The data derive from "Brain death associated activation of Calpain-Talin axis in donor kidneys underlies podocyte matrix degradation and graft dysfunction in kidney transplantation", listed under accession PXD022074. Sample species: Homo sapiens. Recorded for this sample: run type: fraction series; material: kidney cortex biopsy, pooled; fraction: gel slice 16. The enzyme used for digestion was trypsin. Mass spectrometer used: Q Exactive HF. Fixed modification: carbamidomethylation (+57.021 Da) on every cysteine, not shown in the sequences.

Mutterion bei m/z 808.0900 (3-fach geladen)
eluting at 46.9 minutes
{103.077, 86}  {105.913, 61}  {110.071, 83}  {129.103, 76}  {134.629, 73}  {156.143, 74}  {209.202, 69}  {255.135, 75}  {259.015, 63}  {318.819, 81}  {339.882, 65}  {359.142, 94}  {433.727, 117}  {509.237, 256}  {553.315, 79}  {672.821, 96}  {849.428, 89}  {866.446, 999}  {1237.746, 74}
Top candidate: (+26)-AGGM(ox)ATTGKEAVLDVIPTDIHQR
Estimated probability: 35%
Alternative assignments: other - 65%
Fragment ions: y4 553.315, y7 866.446, y7++ 433.727, b4 359.142, b11++ 509.237, b14++ 672.821, y7-NH3 849.428, immonium H 110.071